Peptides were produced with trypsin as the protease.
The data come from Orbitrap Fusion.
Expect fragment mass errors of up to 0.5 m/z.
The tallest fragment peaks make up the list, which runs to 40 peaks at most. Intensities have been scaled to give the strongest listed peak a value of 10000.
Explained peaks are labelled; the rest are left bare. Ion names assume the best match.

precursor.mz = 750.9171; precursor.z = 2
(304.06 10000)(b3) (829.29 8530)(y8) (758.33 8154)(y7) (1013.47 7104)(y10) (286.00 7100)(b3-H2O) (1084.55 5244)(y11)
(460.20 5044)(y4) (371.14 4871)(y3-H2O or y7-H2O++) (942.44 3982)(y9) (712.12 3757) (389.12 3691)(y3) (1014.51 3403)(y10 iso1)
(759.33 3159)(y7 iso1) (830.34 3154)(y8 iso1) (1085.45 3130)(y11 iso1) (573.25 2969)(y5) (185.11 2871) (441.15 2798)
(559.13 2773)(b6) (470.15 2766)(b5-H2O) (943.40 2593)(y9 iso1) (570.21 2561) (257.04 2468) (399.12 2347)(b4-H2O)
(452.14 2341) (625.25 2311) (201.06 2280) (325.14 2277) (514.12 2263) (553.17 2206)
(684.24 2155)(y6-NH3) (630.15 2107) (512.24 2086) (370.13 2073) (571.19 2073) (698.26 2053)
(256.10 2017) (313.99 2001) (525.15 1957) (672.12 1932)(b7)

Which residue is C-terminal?
It is lysine (K).

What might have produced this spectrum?
TSDIAALAGQIAEIK
Confidence: near certain

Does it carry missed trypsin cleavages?
None.

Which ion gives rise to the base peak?
Ion: b3. m/z: 304.06. Corresponds to the first 3 residues (TSD), charge 1+.

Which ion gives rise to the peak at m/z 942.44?
The ion y9 accounts for m/z 942.44: the last 9 residues (LAGQIAEIK), charge 1+.

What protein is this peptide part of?
Two component transcriptional regulator, LuxR family (Tery_4491, Q10W97), residues 138 to 152.